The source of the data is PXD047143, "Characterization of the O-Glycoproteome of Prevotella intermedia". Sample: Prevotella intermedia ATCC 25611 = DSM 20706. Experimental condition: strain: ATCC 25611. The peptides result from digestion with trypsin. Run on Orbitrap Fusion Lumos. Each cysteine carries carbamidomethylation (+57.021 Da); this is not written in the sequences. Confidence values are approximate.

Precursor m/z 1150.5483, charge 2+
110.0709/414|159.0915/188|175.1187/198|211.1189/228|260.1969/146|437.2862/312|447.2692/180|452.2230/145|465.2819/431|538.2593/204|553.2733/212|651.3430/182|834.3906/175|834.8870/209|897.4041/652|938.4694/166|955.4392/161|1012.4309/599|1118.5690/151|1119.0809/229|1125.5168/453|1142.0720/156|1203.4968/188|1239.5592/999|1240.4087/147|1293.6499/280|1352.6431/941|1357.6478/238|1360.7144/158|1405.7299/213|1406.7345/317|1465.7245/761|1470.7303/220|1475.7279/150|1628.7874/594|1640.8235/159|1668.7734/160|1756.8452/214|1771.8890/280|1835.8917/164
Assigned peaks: 175.1187: y1, 452.2230: y3, 553.2733: y4, 897.4041: y7, 1012.4309: y8, 1125.5168: y9, 1239.5592: y10, 1352.6431: y11, 1465.7245: y12, 1628.7874: y13, 1756.8452: y14
Peptide: AVGGMQQYLLNLDTNETYNR
Reliability: firm
Modified residues: none
Precursor error: -3.6 ppm
Explained intensity: 48%
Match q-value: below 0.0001
From protein: 1-deoxy-D-xylulose-5-phosphate synthase (dxs, A0A2A6EHL3)
Taxon: Prevotella intermedia
Measured neutral mass: 2299.082 Da
Residues the ladder does not order: A1-Q6, T14-E16, Y18-N19